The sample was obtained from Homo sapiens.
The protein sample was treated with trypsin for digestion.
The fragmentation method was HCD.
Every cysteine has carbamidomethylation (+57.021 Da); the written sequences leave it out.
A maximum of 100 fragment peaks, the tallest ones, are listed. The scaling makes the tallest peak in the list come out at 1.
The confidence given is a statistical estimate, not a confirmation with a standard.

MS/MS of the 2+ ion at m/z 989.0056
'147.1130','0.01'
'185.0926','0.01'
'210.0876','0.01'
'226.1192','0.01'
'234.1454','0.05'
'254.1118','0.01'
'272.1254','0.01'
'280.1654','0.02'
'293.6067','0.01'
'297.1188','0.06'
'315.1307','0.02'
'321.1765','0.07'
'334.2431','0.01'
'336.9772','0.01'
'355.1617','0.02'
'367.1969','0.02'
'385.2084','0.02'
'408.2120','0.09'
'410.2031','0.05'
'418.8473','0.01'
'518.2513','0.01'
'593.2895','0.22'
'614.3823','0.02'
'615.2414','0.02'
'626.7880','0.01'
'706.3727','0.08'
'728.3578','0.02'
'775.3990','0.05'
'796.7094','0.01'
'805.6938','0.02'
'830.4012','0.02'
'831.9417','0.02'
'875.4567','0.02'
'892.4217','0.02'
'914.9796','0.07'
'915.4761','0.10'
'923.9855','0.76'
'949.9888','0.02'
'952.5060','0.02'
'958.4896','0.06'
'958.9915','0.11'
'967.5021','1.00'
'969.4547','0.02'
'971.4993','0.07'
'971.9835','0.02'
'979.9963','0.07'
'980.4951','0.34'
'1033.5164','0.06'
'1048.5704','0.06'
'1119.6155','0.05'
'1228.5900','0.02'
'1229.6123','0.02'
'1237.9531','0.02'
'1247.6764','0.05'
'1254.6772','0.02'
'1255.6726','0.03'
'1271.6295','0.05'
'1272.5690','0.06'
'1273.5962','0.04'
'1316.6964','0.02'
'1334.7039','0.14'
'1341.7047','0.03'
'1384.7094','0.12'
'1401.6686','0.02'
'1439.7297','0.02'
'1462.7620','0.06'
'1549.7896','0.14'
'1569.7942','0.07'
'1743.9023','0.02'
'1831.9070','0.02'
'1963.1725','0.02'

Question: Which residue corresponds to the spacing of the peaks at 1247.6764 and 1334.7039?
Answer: The gap amounts to 87.0275; the matching residue is serine (S) at residue mass 87.0320.

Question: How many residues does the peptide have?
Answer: 19 residues long.

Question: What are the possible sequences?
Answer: [+43.0058]-SPSLSQSQASRVLGQSSSK
Reliability: 99%
Other possibilities: nothing close

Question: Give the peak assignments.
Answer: 147.11 [y1], 234.15 [y2], 321.18 [y3], 408.21 [y4], 593.29 [y6], 706.37 [y7], 1048.57 [y10], 1119.62 [y11], 1247.68 [y12], 1334.70 [y13], 1462.76 [y14], 1549.79 [y15], 775.40 [y15^2], 831.94 [y16^2], 875.46 [y17^2], 923.99 [y18^2], 315.13 [b3], 1271.63 [b12], 1384.71 [b13], 1569.79 [b15], 518.25 [y5-18], 1316.70 [y13-18], 914.98 [y18-18^2], 915.48 [y18-17^2], 210.09 [b2-18], 297.12 [b3-18], 410.20 [b4-18], 980.00 [precursor-18^2], 980.50 [precursor-17^2], 185.09 [PS internal], 385.21 [PSLS internal]

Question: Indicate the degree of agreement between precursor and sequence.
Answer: Calculated m/z 989.0034 implies an error of +2.2 ppm.